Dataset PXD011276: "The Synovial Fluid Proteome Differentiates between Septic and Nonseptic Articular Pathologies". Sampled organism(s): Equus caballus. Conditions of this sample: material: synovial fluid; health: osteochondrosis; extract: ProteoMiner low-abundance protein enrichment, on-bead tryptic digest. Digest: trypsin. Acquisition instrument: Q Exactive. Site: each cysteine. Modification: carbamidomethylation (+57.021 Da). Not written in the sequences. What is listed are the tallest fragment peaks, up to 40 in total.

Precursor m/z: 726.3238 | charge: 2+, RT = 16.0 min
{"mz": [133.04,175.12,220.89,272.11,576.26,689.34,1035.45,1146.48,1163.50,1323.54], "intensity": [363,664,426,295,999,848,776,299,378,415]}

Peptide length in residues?
Its length is 13 residues.

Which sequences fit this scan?
KCQGSSDLPCSGR (confidence 99%)

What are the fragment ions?
y5 at 576.26, y6 at 689.34, y10 at 1035.45, y1 at 175.12, y12 at 1323.54, y11 at 1163.50, immonium C(cam) at 133.04, y11-NH3 at 1146.48, b2-NH3 at 272.11

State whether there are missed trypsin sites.
Cleavage did not occur after K1; the total is 1.

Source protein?
Integrin beta-like protein 1 (ITGBL1, A0A9L0SZM1), residues 326 to 338.

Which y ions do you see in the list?
y1, y5, y6, y10, y11 and y12.

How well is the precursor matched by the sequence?
The calculated m/z is 726.3219, so the error is +2.6 ppm.